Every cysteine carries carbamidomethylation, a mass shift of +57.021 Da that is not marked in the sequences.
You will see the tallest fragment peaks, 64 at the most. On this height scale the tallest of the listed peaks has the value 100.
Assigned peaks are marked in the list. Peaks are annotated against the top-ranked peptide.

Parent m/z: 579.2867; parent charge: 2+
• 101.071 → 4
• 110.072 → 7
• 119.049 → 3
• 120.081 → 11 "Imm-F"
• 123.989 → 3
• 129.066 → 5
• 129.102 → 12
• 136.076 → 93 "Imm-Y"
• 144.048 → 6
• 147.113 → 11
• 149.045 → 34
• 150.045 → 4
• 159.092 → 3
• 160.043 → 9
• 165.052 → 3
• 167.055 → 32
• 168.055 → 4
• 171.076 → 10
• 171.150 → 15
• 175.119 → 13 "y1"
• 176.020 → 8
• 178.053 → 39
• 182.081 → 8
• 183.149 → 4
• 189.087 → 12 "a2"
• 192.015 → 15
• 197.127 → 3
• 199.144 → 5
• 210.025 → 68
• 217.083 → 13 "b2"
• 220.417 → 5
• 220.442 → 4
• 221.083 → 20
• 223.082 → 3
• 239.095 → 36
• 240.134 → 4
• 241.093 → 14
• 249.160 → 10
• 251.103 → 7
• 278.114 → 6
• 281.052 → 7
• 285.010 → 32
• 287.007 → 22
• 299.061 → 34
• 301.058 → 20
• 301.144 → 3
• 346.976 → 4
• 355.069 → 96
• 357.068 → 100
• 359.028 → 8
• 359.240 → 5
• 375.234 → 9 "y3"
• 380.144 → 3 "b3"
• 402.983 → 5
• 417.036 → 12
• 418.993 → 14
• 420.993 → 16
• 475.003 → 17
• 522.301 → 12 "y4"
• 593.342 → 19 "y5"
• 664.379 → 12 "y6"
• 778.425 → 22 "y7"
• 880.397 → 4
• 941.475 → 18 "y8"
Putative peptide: TDYNAAFISR, probability 0.85; another sequence or form, probability 0.15
Precursor error: +6.5 ppm
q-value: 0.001
Termini: one end was not made by the enzyme
Residues whose order the peaks leave open: T1-D2, I8-S9

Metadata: Species: Homo sapiens. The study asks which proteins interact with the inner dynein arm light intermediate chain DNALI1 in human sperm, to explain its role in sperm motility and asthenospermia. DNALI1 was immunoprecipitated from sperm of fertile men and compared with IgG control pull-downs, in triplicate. Sperm lysed in RIPA buffer, immunoprecipitated with anti-DNALI1 or IgG on protein A/G beads, separated by SDS-PAGE, silver stained, in-gel trypsin digested; nanoLC C18 95-min gradient, Orbitrap HCD DDA. Experimental condition: material: sperm; treatment: IgG control immunoprecipitation; extract: immunoprecipitate, in-gel digest. The peptides result from digestion with trypsin. The spectra were recorded on Orbitrap Fusion. Fragment peaks have been charge-reduced to 1+ wherever their charge could be determined.